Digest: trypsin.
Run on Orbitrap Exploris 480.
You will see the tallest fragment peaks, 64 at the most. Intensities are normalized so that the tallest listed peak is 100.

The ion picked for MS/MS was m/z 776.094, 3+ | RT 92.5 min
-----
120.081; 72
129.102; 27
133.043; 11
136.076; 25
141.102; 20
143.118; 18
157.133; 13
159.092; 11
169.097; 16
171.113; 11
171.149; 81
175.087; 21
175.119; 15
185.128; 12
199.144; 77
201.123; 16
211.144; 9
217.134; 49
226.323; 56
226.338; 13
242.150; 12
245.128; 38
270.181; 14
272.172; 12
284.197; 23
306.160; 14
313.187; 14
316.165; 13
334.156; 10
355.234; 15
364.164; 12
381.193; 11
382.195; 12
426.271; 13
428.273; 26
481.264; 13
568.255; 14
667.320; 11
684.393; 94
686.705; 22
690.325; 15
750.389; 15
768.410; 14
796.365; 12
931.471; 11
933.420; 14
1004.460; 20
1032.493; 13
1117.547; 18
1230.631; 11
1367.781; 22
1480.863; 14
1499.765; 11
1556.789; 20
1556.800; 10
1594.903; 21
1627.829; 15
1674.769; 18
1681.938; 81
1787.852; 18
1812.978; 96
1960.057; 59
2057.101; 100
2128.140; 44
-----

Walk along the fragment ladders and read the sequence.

At charge 3+, a precursor m/z of 776.094 gives a neutral mass of 2325.260 Da.

Stepping through the y ions from the C-terminus, beginning from water plus a proton (19.018):
y1 175.119: +156.101 = R
y2 272.172: +97.053 = P
y3 428.273: +156.101 = R
y 768.410: +340.137 = residues not identified by this step
y 931.471: +163.061 = Y
y 1367.781: +436.310 = residues not identified by this step
y 1480.863: +113.082 = L/I
y 1594.903: +114.040 = N
y 1681.938: +87.035 = S
y 1812.978: +131.040 = M
y 1960.057: +147.079 = F
y 2057.101: +97.044 = P
y 2128.140: +71.039 = A
Step from the final y ion to the whole peptide (MH+): 198.13 = a gap consistent with V + V

b ladder from the N-terminus, baseline proton = 1.007:
b2 199.144: +198.137 = a gap consistent with V + V
b3 270.181: +71.037 = A

These steps get as far as <gap 198.137>APFMSNL<gap 436.310>Y<gap 340.137>RPR, leaving the gaps open. L = Leu or Ile.

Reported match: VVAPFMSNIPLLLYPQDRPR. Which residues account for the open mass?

198.137 Da is VV, whose residues add up to 198.137.
436.310 Da is PLLL, whose residues add up to 436.305.
340.137 Da is PQD, whose residues add up to 340.138.
The peptide's calculated mass is 2325.267 Da.

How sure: 99%
Peaks accounted for:
- 120.081: F immonium
- 136.076: Y immonium
- 141.102: internal-AP-CO
- 143.118: internal-VA-CO
- 169.097: internal-AP
- 171.113: internal-VA
- 171.149: a2
- 175.119: y1
- 199.144: b2
- 211.144: internal-IP
- 217.134: internal-PF-CO
- 245.128: internal-PF
- 270.181: b3
- 272.172: y2
- 316.165: internal-APF
- 428.273: y3
- 684.393: y11 2+
- 690.325: internal-PFMSNI
- 768.410: y6
- 931.471: y7
- 1367.781: y11
- 1480.863: y12
- 1594.903: y13
- 1681.938: y14
- 1812.978: y15
- 1960.057: y16
- 2057.101: y17
- 2128.140: y18